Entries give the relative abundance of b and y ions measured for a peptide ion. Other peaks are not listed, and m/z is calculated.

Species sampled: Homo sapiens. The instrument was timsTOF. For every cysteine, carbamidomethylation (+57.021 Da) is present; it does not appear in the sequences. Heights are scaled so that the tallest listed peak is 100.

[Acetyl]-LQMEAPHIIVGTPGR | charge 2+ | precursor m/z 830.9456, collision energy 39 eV
284.160,33 (b2) / 329.193,27 (y3) / 415.201,47 (b3) / 430.241,33 (y4) / 487.262,70 (y5)
544.244,50 (b4) / 586.331,44 (y6) / 615.281,33 (b5) / 699.415,17 (y7) / 812.499,52 (y8)
849.392,23 (b7) / 949.558,14 (y9) / 962.476,100 (b8) / 1046.611,22 (y10) / 1075.560,39 (b9)
1117.648,11 (y11) / 1174.629,28 (b10) / 1231.650,69 (b11) / 1246.690,40 (y12) / 1332.698,25 (b12)
1377.731,28 (y13)

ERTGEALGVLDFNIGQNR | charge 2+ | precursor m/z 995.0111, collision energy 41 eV
701.369,45 (y6) / 848.437,84 (y7) / 913.474,100 (b9) / 963.464,65 (y8) / 1026.558,21 (b10)
1076.548,59 (y9) / 1141.585,31 (b11) / 1288.653,62 (b12)

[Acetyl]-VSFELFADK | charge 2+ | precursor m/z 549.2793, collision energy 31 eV
262.140,52 (y2) / 333.177,48 (y3) / 480.245,46 (y4) / 505.229,21 (b4) / 593.329,26 (y5)
618.313,26 (b5) / 722.372,50 (y6) / 869.440,15 (y7) / 956.472,100 (y8)

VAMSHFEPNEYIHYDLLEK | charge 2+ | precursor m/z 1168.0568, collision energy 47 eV
617.350,44 (y5) / 673.313,80 (b6) / 802.355,48 (b7) / 917.473,54 (y7) / 1533.758,100 (y12)

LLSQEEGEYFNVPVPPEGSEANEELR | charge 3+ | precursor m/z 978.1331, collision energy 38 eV
288.203,30 (y2) / 314.207,15 (b3) / 571.309,12 (b5) / 615.784,15 (y11²⁺) / 664.310,100 (y12²⁺)
700.351,24 (b6) / 731.368,37 (y6) / 762.370,34 (y14²⁺) / 811.905,14 (y15²⁺) / 886.415,13 (b8)
942.460,25 (y17²⁺) / 947.443,11 (y8) / 1004.464,42 (y9) / 1049.479,16 (b9) / 1196.547,11 (b10)
1310.590,13 (b11) / 1327.612,19 (y12) / 1409.658,14 (b12) / 1523.734,13 (y14) / 1605.780,10 (b14)

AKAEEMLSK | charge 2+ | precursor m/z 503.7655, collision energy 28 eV
234.145,7 (y2) / 271.176,5 (b3) / 347.229,8 (y3) / 400.219,5 (b4) / 478.269,9 (y4)
529.262,17 (b5) / 607.312,17 (y5) / 660.302,7 (b6) / 736.355,38 (y6) / 773.386,5 (b7)
807.392,100 (y7) / 860.418,5 (b8) / 935.487,3 (y8)

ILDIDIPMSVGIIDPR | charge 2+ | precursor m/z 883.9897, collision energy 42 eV
272.172,67 (y2) / 342.202,55 (b3) / 387.199,15 (y3) / 455.286,10 (b4) / 500.283,7 (y4)
570.313,100 (b5) / 613.367,14 (y5) / 670.388,43 (y6) / 683.397,43 (b6) / 769.457,4 (y7)
780.450,4 (b7) / 856.489,4 (y8) / 911.491,3 (b8) / 987.529,10 (y9) / 998.523,7 (b9)
1084.582,65 (y10) / 1197.666,7 (y11) / 1312.693,7 (y12) / 1425.777,5 (y13) / 1495.808,3 (b14)
1540.804,7 (y14)

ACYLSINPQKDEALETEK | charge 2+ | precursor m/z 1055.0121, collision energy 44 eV
377.203,93 (y3) / 395.138,57 (b3) / 506.246,100 (y4) / 690.367,38 (y6) / 1175.588,25 (b10)

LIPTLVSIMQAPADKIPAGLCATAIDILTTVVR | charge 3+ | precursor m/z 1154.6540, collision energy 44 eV
916.546,100 (y8) / 968.585,51 (b9) / 1006.582,94 (y19²⁺) / 1029.630,60 (y9) / 1167.681,52 (b11)
1273.708,80 (b25²⁺) / 1387.763,62 (b27²⁺) / 1569.867,53 (y30²⁺)

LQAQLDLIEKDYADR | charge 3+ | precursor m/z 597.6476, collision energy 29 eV
619.307,27 (y10²⁺) / 639.273,16 (y5) / 675.849,19 (y11²⁺) / 739.878,33 (y12²⁺) / 775.396,100 (y13²⁺)
839.426,20 (y14²⁺) / 896.411,15 (y7) / 1009.495,30 (y8)

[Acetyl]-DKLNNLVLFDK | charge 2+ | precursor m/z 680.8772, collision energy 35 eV
399.224,31 (b3) / 409.208,35 (y3) / 513.267,10 (b4) / 522.292,100 (y4) / 621.361,23 (y5)
627.310,8 (b5) / 734.445,24 (y6) / 740.394,23 (b6) / 839.462,15 (b7) / 848.488,18 (y7)
952.546,24 (b8) / 962.531,31 (y8) / 1075.615,36 (y9)

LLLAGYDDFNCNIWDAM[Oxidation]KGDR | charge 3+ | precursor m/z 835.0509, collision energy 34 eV
227.175,68 (b2) / 340.259,60 (b3) / 411.297,42 (b4) / 468.318,67 (b5) / 497.724,34 (y8²⁺)
611.288,78 (y10²⁺) / 746.408,19 (b7) / 821.859,100 (y13²⁺) / 861.435,49 (b8) / 936.886,65 (y15²⁺)
994.441,29 (y8) / 1008.504,27 (b9) / 1018.417,54 (y16²⁺) / 1046.928,74 (y17²⁺) / 1082.447,60 (y18²⁺)
1107.525,55 (y9) / 1122.547,64 (b10) / 1138.989,46 (y19²⁺)